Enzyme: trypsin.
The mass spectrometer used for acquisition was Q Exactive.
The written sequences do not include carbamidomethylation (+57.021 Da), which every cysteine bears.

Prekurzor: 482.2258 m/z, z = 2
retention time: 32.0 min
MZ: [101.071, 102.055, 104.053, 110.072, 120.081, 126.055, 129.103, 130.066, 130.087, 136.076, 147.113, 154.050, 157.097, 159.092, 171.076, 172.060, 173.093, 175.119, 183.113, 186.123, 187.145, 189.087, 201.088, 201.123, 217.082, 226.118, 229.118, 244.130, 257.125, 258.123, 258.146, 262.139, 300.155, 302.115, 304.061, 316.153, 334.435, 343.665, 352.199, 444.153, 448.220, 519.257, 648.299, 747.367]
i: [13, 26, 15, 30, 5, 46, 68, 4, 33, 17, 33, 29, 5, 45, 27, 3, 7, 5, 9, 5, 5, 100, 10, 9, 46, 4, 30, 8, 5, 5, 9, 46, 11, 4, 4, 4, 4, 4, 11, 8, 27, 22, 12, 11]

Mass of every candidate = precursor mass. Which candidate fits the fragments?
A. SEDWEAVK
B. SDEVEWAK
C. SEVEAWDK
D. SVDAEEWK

C. For the b and y ions, the match counts are 3 for A, 1 for B, 8 for C and 1 for D.

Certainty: high, 99%
Marked peaks:
102.06 imm E
129.10 y1-H2O+
130.09 y1-NH3+
147.11 y1+
159.09 imm W
173.09 int. EA-CO
189.09 a2+
201.09 int. EA
201.12 int. EV-CO
217.08 b2+
229.12 int. EV
244.13 y2-H2O+
258.12 int. AW
262.14 y2+
300.16 int. VEA
302.12 int. WD
316.15 b3+
448.22 y3+
519.26 y4+
648.30 y5+
747.37 y6+